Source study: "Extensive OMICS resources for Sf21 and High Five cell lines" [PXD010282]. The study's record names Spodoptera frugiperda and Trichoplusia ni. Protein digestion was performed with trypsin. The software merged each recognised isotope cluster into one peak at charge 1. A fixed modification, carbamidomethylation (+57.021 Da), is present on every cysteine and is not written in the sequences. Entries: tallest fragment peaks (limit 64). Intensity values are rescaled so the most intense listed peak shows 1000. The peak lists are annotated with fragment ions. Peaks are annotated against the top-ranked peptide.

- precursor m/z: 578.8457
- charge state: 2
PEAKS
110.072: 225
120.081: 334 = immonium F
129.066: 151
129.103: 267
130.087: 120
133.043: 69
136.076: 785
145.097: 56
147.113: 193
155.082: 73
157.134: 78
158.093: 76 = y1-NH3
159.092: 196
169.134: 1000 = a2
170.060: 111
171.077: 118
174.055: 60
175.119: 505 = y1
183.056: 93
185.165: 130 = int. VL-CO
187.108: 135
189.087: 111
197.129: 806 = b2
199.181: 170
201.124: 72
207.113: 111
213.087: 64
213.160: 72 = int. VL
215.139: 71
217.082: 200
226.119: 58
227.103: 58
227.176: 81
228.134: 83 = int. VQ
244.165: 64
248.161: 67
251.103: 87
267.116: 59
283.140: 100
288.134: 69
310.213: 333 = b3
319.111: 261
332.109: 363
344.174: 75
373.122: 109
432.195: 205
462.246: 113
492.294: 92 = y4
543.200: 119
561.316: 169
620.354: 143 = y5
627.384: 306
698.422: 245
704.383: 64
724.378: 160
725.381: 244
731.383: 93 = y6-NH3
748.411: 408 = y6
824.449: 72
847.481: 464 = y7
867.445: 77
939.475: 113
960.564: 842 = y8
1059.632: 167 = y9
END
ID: PVLVQQAFVR 99%
Calculated monoisotopic mass: 1155.6764 Da; Precursor error: +0.4 ppm; Explained intensity: 45%; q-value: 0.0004; Order taken from the database: A7-V9